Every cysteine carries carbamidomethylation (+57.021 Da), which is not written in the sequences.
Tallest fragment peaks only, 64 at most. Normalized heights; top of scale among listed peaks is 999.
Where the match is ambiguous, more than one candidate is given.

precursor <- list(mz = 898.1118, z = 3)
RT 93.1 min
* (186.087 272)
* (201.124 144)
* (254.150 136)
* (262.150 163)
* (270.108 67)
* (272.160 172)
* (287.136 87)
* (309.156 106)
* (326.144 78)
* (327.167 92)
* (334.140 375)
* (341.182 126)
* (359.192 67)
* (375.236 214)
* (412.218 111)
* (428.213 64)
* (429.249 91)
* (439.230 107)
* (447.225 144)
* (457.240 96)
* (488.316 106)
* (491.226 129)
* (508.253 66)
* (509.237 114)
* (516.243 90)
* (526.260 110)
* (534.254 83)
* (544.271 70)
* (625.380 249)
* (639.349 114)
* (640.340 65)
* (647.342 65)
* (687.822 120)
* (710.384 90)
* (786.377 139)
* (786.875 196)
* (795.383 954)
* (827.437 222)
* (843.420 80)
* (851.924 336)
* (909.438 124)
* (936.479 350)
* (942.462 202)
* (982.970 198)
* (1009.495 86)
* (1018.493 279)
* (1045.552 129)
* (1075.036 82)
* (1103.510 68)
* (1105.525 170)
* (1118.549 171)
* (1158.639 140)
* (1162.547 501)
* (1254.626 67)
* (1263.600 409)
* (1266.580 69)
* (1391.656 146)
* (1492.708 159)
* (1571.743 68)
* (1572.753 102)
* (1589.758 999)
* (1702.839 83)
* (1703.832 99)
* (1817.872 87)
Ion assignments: 262.150 [y2 +SR]; 375.236 [y3 +L]; 488.316 [y4 +I]; 625.380 [y5 +H]; 827.437 [y7 +SD]; 942.462 [y8 +D]; 1105.525 [y9 +Y]; 1162.547 [y10 +G]; 1263.600 [y11 +T]; 1391.656 [y12 +Q]; 1492.708 [y13 +T]; 1589.758 [y14 +P]; 795.383 [y14++]; 1702.839 [y15 +L]; 851.924 [y15++]; 1817.872 [y16 +D]; 909.438 [y16++]; 982.970 [y17++ +F]; 1018.493 [y18++ +A]; 1075.036 [y19++ +I]; 1118.549 [y20++ +S]; 186.087 [b2 +GQ]; 287.136 [b3 +T]; 457.240 [b5 +GL]; 544.271 [b6 +S]; 687.822 [y12-NH3++]; 1571.743 [y14-H2O]; 786.377 [y14-H2O++]; 786.875 [y14-NH3++]; 843.420 [y15-NH3++]; 1009.495 [y18-H2O++]; 270.108 [b3-NH3]; 326.144 [b4-H2O]; 439.230 [b5-H2O]; 526.260 [b6-H2O]; 639.349 [b7-H2O]; 710.384 [b8-H2O]; 429.249 [a5]; 201.124 [LS internal]; 254.150 [TGL-H2O internal]; 272.160 [TGL internal]; 309.156 [PTQ-H2O internal]; 327.167 [PTQ internal]; 334.140 [AFD internal]; 359.192 [TGLS internal]; 428.213 [PTQT internal]; 447.225 [IAFD internal]; 1572.753 [y14-H2O isotope]; 1703.832 [y15 isotope]
Proposed sequence: GQTGLSIAFDLPTQTGYDSDHILSR
Probability correct: 0.99
Monoisotopic mass: 2691.3140 Da | Bond coverage: 20 of 24 | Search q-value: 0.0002 | Source protein: Methylmalonyl-CoA mutase (LMG27198_00650, A0A9W6LQ01) | Position in protein: 38-62

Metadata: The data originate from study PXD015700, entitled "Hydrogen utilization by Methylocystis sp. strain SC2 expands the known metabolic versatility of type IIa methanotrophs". Sample from Methylocystis hydrogenophila. The sample: strain: SC2; material: cells. Enzyme used for proteolysis: trypsin. The mass spectrometer was Q Exactive.